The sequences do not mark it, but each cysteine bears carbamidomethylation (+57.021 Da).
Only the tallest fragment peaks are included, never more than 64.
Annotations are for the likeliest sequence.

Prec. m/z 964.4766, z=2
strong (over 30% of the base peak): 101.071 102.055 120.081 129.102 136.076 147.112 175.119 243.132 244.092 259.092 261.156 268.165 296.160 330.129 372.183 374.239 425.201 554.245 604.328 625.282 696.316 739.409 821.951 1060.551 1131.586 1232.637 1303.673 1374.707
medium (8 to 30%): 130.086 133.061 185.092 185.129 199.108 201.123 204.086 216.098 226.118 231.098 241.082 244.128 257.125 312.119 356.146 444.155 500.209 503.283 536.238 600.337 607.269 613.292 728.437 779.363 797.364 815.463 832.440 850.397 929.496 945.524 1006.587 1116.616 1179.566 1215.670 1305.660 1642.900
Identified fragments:
y1 +K: 147.11
y2 +N: 261.16
y3 +I: 374.24
y4 +E: 503.28
y5 +T: 604.33
y7 +DI: 832.44
y8 +L: 945.52
y9 +D: 1060.55
y10 +A: 1131.59
y11 +T: 1232.64
y12 +A: 1303.67
y13 +A: 1374.71
b3 +(-17.03)-QAL: 296.16
b4 +E: 425.20
b5 +E: 554.25
b6 +A: 625.28
b7 +A: 696.32
b8 +T: 797.36
y1-H2O: 129.10
y1-NH3: 130.09
y2-NH3: 244.13
b5-H2O: 536.24
b6-H2O: 607.27
b8-H2O: 779.36
b9-H2O: 850.40
a3: 268.17
AL internal: 185.13
TE internal: 231.10
EE-H2O internal: 241.08
LE internal: 243.13
EE internal: 259.09
EEA-H2O internal: 312.12
EEA internal: 330.13
Imm-Q: 101.07
Imm-E: 102.06
First choice: (-17.03)-QALEEAATADLDITEINK
Estimated confidence: almost certain, 99%
Runners-up: none close
Calculated mass: 1926.9422 Da
Precursor error: -1.9 ppm
Intensity explained: 68%
Bonds covered: 14 of 17
Order taken from the database: Q1-L3, D12-I13

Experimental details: The sample originates from Homo sapiens. Sample details: material: cell line; strain: TYKNUCP. The digest was prepared with trypsin. Precursors were fragmented using HCD.